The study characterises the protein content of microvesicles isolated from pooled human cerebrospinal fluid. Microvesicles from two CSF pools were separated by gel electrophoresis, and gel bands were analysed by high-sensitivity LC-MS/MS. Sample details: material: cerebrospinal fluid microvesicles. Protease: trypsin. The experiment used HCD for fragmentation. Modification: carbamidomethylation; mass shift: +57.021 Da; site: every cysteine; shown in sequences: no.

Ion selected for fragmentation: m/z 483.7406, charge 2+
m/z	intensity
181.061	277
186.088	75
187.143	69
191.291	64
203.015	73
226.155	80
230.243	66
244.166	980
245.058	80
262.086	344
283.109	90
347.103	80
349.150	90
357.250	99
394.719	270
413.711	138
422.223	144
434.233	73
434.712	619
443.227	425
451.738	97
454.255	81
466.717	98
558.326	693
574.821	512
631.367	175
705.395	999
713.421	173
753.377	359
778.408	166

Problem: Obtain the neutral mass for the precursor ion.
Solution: In daltons, 965.467, from (m/z − 1.00728) × 2.

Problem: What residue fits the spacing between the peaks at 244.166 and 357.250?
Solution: It works out to 113.084, which fits leucine or isoleucine (L/I) (residue mass 113.084).

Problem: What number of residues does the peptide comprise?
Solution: It has 8 residues.

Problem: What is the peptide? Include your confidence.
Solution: NM[Oxidation]FSNLPK (confidence 99%)

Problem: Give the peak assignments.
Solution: y2-H2O (226.155); y2 (244.166); b2-NH3 (245.058); b2 (262.086); int(FSN) (349.150); y3 (357.250); parent-CH4SO^2 (451.738); y5 (558.326); y6 (705.395)

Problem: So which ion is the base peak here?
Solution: The peak at m/z 705.395 is the ion y6, which here means the last 6 residues (FSNLPK), charge 1+.

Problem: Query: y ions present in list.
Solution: y2, y3, y5 and y6.